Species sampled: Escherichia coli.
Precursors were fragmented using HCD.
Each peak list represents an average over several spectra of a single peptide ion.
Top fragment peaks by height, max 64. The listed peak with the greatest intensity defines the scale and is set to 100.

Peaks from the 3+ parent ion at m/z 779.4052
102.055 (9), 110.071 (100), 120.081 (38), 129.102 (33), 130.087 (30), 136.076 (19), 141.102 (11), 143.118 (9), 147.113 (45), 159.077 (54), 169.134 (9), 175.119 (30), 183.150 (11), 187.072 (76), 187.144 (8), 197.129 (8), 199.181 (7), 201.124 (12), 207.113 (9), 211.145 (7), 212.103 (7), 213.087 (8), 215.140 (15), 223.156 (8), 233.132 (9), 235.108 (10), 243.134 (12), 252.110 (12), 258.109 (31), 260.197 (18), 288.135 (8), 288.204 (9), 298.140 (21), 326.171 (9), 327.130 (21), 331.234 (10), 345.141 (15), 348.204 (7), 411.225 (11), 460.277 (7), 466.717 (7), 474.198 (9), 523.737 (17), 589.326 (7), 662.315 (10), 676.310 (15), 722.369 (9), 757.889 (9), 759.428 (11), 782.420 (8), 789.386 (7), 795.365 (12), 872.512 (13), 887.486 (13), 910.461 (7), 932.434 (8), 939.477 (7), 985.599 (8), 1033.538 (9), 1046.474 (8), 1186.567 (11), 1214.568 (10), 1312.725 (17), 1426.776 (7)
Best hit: DAASFAPLHNPAHLIGIEEALK plus a sodium ion in place of a proton (+21.982 Da), site not determined [99%]
Source protein: Acetate kinase (ackA, P0A6A3) | Position in protein: 115-136 | Taxon: Escherichia coli
Fragment assignments: [(102.055, "immonium E"), (110.071, "immonium H"), (120.081, "immonium F"), (129.102, "y1-H2O"), (130.087, "y1-NH3"), (147.113, "y1"), (260.197, "y2"), (331.234, "y3"), (348.204, "internal PLH"), (460.277, "y4"), (466.717, "b9++"), (523.737, "b10++"), (589.326, "y5"), (676.310, "b13++"), (759.428, "y7"), (789.386, "b15++"), (795.365, "b8"), (872.512, "y8"), (932.434, "b9"), (985.599, "y9"), (1046.474, "b10"), (1186.567, "a12"), (1214.568, "b12")]